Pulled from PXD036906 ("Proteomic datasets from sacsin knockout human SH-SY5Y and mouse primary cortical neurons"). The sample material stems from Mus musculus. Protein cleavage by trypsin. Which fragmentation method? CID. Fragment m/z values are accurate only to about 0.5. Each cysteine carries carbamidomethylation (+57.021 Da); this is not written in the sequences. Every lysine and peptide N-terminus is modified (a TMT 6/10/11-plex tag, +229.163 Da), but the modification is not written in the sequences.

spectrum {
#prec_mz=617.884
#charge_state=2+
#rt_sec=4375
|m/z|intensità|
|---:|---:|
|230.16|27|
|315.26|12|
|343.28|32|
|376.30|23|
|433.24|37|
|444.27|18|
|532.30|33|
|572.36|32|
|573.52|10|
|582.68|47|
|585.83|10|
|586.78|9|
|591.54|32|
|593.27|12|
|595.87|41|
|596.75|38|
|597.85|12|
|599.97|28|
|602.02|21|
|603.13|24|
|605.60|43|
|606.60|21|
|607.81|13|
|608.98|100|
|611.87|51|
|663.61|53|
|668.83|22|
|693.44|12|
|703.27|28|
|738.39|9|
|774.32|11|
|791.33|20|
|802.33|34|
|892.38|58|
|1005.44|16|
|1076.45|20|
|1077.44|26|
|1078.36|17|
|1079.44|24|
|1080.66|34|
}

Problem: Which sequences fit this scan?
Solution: LTQMVGK
Est. probability: 0.99

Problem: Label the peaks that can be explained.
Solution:
mz,ion
315.26,a1
343.28,b1
376.30,y1
433.24,y2
444.27,b2
532.30,y3
572.36,b3
573.52,b3+i
608.98,precursor-H2O²⁺
663.61,y4
703.27,b4
774.32,y5-NH3 or a5
791.33,y5
802.33,b5
892.38,y6

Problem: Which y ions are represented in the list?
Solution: y1, y2, y3, y4, y5 and y6.

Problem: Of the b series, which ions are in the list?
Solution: b1, b2, b3, b4 and b5.

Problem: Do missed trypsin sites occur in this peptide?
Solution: No, none.

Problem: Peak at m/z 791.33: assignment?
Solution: The annotation at m/z 791.33 is y5, which stands for the last 5 residues (QMVGK), charge 1+.